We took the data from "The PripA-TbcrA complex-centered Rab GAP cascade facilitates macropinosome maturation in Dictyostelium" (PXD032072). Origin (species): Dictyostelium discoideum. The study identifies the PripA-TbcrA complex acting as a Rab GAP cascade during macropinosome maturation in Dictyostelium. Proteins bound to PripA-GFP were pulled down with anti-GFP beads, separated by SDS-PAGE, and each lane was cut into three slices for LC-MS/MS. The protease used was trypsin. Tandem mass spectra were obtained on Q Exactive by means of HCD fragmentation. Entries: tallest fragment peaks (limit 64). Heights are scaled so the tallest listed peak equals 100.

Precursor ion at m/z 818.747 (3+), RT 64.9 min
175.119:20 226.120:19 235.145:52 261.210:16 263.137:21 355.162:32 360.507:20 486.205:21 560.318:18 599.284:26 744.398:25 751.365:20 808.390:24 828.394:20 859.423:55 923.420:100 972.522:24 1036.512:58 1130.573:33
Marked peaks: y1 at 175.119, PQ internal at 226.120, a2 at 235.145, b2 at 263.137, PQE internal at 355.162, y5 at 560.318, b5-H2O at 599.284, y7-CH4SO at 744.398, y7 at 808.390, y8-CH4SO at 859.423, y8 at 923.420, y9 at 1036.512, y11-CH4SO at 1130.573
ID: VYPQEMIQTGISAIDTM[Oxidation]NSIAR, probability 90%
Modified residues: oxidation on M17; Molecular formula: C104H172N28O36S2; Calculated monoisotopic mass: 2453.1930 Da; Matched intensity: 80%; Source protein: V-type proton ATPase subunit B (vatB, Q76NU1); Location: 140-161; Precursor neutral mass: 2453.219 Da